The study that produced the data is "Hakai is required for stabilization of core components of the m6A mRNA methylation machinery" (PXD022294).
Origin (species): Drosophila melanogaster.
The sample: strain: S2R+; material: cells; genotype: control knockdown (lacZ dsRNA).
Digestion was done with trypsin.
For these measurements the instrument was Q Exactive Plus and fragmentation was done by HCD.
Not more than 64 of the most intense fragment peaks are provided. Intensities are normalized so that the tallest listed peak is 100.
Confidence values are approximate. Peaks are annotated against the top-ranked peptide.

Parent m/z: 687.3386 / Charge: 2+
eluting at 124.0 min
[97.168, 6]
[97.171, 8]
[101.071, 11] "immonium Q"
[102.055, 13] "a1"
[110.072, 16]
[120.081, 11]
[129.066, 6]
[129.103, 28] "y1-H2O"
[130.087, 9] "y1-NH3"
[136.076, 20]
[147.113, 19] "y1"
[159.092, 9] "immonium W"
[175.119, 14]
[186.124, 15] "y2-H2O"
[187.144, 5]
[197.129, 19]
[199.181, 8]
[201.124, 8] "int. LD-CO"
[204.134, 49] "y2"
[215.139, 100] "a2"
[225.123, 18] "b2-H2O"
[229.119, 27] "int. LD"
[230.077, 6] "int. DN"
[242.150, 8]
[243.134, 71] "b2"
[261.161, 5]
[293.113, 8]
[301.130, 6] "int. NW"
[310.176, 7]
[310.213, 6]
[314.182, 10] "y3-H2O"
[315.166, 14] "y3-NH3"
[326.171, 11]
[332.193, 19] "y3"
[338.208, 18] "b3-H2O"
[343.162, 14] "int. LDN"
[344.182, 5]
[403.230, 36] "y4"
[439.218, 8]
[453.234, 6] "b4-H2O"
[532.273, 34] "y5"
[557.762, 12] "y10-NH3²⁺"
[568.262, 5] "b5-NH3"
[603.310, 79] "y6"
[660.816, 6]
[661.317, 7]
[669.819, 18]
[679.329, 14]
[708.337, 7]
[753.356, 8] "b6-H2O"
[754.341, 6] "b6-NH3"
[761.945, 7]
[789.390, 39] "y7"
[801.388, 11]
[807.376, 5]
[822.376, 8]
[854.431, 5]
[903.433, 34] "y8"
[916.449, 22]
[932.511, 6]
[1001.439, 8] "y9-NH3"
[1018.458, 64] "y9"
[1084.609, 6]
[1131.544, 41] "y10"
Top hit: ELLDNWAEAQGK, secure
Mods: none; Elemental formula: C60H92N16O21; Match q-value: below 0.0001; Measured neutral mass: 1372.663 Da; Residues whose order the peaks leave open: E1-L2